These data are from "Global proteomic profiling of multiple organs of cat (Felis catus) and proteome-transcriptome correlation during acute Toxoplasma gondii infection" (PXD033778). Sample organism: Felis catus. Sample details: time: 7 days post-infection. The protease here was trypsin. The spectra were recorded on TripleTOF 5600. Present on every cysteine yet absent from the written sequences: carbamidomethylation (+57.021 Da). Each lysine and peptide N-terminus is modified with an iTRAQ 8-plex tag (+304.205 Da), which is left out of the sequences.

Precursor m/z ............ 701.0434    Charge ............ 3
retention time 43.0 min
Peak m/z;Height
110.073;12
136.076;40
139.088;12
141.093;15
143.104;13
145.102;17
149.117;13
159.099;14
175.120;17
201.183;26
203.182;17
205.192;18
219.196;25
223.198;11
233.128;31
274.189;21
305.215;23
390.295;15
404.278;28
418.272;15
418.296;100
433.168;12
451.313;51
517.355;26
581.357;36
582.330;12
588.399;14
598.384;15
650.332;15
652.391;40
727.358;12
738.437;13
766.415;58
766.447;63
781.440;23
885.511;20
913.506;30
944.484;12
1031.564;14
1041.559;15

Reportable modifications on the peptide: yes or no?
No modification to report.

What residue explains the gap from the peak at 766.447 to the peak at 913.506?
The residue mass of phenylalanine (F) is 147.068, which matches the gap of 147.059.

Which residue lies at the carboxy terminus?
K = lysine.

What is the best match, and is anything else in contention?
IYANFFPYGDASK
Probability correct: 0.99
Runners-up: none

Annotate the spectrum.
451.31 [y1], 781.44 [y5], 944.48 [y6], 1041.56 [y7], 418.30 [b1], 581.36 [b2], 652.39 [b3], 766.45 [b4], 913.51 [b5], 390.30 [a1], 885.51 [a5], 433.17 [PYGD internal], 136.08 [immonium Y]